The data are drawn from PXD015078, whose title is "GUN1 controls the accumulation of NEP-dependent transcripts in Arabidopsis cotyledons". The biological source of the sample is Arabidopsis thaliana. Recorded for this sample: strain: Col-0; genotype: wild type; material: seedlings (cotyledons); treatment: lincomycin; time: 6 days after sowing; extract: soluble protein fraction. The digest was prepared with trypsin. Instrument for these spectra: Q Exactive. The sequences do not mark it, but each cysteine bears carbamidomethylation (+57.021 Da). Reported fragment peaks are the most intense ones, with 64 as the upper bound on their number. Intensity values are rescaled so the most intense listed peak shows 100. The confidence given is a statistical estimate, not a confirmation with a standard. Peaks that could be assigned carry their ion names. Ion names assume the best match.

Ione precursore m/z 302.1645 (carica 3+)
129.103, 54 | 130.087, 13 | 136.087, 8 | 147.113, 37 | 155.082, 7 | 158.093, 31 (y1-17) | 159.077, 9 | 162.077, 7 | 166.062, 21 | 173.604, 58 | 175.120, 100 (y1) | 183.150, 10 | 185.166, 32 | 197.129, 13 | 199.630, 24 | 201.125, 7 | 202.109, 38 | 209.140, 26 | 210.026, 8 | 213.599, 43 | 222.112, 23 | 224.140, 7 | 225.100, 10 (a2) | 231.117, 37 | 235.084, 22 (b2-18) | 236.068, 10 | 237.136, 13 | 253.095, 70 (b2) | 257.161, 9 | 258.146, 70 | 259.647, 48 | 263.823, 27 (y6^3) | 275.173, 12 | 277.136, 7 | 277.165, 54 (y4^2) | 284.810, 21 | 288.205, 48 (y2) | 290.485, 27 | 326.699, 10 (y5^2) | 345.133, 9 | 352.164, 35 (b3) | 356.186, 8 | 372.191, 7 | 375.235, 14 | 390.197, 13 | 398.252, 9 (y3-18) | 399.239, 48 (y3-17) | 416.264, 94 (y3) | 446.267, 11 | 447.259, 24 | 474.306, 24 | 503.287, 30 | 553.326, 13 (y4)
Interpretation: DHVHQLR 0.99
Molecular formula: C38H61N15O11
Precursor mass error: +4.6 ppm
Share of listed intensity explained: 40%
Protein's organism: Arabidopsis thaliana
Precursor neutral mass: 903.472 Da
Stretches of unproven order: none